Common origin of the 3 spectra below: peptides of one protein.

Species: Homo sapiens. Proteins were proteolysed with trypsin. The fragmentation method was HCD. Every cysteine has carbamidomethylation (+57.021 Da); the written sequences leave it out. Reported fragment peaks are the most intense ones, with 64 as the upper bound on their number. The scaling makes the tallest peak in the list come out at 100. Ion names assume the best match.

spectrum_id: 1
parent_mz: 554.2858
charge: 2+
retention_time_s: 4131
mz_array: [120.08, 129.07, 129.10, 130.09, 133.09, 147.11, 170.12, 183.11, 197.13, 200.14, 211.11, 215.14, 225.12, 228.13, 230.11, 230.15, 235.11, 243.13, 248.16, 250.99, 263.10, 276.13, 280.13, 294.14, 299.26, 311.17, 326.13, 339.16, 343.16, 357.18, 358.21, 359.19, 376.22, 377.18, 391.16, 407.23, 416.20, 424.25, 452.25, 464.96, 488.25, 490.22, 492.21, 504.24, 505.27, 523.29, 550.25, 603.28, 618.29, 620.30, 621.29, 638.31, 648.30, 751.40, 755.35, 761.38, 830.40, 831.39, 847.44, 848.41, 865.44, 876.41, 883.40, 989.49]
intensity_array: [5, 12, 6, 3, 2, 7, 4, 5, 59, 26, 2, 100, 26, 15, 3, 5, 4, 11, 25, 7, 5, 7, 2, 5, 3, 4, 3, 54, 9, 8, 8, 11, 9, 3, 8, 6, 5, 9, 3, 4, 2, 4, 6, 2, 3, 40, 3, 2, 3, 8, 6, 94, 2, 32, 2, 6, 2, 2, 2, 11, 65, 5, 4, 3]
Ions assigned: 147.11: y1 +K; 248.16: y2 +T; 376.22: y3 +Q; 523.29: y4 +F; 638.31: y5 +D; 751.40: y6 +I; 865.44: y7 +N; 243.13: b2 +EI; 357.18: b3 +N; 129.10: y1-H2O; 130.09: y1-NH3; 230.15: y2-H2O; 358.21: y3-H2O; 359.19: y3-NH3; 505.27: y4-H2O; 620.30: y5-H2O; 621.29: y5-NH3; 848.41: y7-NH3; 225.12: b2-H2O; 339.16: b3-H2O; 452.25: b4-H2O; 215.14: a2; 200.14: int IN-CO; 228.13: int IN; 230.11: int QT; 235.11: int DF-CO; 263.10: int DF; 276.13: int FQ; 343.16: int NID; 377.18: int FQT; 391.16: int DFQ; 492.21: int DFQT; 504.24: int IDFQ; 120.08: imm. F
ID: EINIDFQTK (confident)

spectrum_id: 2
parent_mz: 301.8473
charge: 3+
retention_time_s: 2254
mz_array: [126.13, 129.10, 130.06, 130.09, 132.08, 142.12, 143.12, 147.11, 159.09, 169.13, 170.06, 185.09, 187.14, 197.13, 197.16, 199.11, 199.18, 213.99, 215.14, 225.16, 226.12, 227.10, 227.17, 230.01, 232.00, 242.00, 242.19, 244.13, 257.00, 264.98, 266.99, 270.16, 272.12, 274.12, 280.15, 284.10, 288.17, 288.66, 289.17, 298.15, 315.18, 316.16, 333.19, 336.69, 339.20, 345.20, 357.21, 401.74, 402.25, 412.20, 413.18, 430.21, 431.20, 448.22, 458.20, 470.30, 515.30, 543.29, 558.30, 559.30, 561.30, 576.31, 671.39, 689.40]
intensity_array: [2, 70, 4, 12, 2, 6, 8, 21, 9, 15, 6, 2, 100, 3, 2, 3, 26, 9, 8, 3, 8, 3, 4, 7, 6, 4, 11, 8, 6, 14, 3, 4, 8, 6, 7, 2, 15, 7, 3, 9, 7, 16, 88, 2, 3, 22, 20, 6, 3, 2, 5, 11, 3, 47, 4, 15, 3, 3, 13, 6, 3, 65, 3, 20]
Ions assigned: 147.11: y1 +K; 333.19: y2 +W; 448.22: y3 +D; 576.31: y4 +K; 288.66: y4++; 689.40: y5 +L; 345.20: y5++; 401.74: y6++ +L; 215.14: b2 +TL; 129.10: y1-H2O; 130.09: y1-NH3; 315.18: y2-H2O; 316.16: y2-NH3; 430.21: y3-H2O; 558.30: y4-H2O; 280.15: y4-NH3++; 671.39: y5-H2O; 336.69: y5-NH3++; 197.13: b2-H2O; 187.14: a2; 199.18: int LL-CO; 227.17: int LL; 242.19: int LK; 244.13: int KD; 357.21: int LKD; 470.30: int LLKD; 543.29: int LKDW; 159.09: imm. W
ID: TLLKDWK (confident)

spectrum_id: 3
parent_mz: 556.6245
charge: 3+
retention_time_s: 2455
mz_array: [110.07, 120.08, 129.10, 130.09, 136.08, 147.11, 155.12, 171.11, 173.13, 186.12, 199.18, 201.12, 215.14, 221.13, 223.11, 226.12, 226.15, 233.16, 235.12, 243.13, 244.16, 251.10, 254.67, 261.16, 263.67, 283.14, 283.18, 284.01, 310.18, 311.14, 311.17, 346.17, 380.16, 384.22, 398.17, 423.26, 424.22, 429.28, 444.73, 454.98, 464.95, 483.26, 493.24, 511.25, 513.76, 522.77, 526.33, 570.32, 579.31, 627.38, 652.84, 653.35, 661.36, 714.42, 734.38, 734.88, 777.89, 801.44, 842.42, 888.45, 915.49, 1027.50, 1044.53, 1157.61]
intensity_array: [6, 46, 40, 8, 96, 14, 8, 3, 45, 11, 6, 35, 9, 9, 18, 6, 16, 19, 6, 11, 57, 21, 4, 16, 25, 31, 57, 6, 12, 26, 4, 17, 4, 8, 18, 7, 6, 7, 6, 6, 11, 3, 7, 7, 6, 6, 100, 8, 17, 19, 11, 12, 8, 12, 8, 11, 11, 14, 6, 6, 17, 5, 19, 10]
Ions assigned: 147.11: y1 +K; 244.16: y2 +P; 429.28: y4 +GK; 526.33: y5 +P; 263.67: y5++; 627.38: y6 +T; 714.42: y7 +S; 801.44: y8 +S; 915.49: y9 +N; 1044.53: y10 +Q[Deamidated]; 522.77: y10++; 1157.61: y11 +L; 579.31: y11++; 652.84: y12++ +F; 734.38: y13++ +Y; 777.89: y14++ +S; 201.12: b2 +LS; 511.25: b4 +YF; 129.10: y1-H2O; 130.09: y1-NH3; 226.15: y2-H2O; 1027.50: y10-NH3; 513.76: y10-H2O++; 346.17: b3-H2O; 493.24: b4-H2O; 173.13: a2; 483.26: a4; 186.12: int GK; 215.14: int LQ[Deamidated]-CO; 223.11: int SY-CO; 233.16: int FL-CO; 243.13: int LQ[Deamidated]; 251.10: int SY; 261.16: int FL; 283.14: int YF-CO; 283.18: int PGK; 311.14: int YF; 380.16: int SYF-H2O; 384.22: int TPGK; 398.17: int SYF; 424.22: int YFL; 120.08: imm. F; 136.08: imm. Y; 734.88: y13++ isotope
ID: LSYFLQ[Deamidated]NSSTPGKPK (fairly confident)

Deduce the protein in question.
Regulator of G-protein signaling 2 (RGS2, P41220).

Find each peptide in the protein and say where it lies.
TLLKDWK (36-42), LSYFLQNSSTPGKPK (45-59), EINIDFQTK (147-155).

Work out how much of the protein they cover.
31/211 residues (15%).